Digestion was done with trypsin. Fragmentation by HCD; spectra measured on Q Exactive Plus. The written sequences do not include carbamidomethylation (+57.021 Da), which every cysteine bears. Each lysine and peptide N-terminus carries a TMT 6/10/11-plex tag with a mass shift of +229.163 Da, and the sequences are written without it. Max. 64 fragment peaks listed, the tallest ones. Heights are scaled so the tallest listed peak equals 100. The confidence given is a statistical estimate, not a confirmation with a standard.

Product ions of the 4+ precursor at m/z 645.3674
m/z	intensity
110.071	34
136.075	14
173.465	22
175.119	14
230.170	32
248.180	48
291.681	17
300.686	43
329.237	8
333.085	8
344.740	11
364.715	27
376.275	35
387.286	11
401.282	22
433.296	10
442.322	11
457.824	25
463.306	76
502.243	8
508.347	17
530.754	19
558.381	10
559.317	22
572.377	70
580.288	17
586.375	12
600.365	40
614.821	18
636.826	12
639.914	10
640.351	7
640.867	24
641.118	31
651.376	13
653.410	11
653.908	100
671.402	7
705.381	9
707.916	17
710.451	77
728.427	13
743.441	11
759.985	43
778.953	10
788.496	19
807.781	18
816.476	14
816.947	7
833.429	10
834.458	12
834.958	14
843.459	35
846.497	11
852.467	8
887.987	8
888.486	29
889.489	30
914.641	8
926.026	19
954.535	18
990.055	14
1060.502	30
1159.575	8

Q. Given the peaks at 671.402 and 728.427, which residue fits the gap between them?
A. The residue mass of glycine (G) is 57.021, which matches the gap of 57.025.

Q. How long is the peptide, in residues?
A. 17 residues.

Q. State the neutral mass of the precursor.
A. Take the m/z, subtract 1.00728, multiply what remains by 4, and you get 2577.440 Da.

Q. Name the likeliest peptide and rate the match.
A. KTILTQYLVGCDGAHSK (prob. 99%)

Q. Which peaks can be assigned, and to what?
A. 653.908: b7^2, 710.451: b8^2, 463.306: y2, 572.377: b6^2, 300.686: y3^2, 759.985: b9^2, 600.365: y3, 376.275: y1, 110.071: imm(H), 230.170: intact tag, 641.118: parent-NH3^4, 1060.502: y8, 364.715: y5^2, 457.824: b4^2, 640.867: parent-H2O^4, 401.282: b3^2, 788.496: b10^2, 926.026: b12^2, 530.754: y8^2, 954.535: b13^2, 580.288: y9^2, 508.347: b5^2, 291.681: y3-H2O^2, 136.075: imm(Y), 990.055: b14^2, 728.427: y5, 636.826: y10^2, 344.740: b2^2, 333.085: GCD internal, 502.243: y7^2, 914.641: b4, 1159.575: y9, 671.402: y4

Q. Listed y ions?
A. y1, y2, y3, y4, y5, y7, y8, y9 and y10.

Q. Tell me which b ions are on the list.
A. b2, b3, b4, b5, b6, b7, b8, b9, b10, b12, b13 and b14.

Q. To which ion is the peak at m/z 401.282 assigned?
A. The peak at m/z 401.282 is b3^2: the first 3 residues (KTI), charge 2+.